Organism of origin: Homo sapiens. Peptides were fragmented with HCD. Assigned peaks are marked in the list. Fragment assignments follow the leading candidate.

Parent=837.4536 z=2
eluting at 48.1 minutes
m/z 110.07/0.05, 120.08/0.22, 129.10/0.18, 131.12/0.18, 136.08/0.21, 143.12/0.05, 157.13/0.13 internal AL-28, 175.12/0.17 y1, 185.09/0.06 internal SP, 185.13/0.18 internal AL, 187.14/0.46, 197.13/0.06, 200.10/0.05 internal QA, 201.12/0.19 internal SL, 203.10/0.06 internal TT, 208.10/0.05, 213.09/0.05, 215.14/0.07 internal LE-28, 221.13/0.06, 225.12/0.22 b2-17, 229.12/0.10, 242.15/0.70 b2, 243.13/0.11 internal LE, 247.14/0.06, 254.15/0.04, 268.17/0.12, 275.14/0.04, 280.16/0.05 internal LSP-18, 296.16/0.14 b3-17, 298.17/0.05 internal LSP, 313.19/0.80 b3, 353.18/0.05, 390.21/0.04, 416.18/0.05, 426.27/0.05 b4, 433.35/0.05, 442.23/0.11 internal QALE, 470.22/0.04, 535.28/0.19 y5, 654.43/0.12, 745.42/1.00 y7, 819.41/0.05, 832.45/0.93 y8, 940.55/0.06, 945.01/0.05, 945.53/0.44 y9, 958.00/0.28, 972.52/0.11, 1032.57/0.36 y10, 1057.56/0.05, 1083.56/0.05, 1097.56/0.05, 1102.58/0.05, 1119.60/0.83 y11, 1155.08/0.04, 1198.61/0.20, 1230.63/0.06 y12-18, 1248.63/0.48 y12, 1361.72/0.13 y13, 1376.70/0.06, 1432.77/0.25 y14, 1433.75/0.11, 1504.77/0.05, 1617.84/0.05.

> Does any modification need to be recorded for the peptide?
None.

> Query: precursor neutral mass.
1672.893 Da. Working: subtract the proton mass 1.00728 from the m/z, then multiply by 2.

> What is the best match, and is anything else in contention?
LQALESSLSPLSTTAR
Chance of being right: 99%

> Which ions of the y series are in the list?
y1, y5, y7, y8, y9, y10, y11, y12, y13 and y14.

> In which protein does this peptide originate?
BBSome complex member BBS1 (BBS1, Q8NFJ9), residues 468 to 483.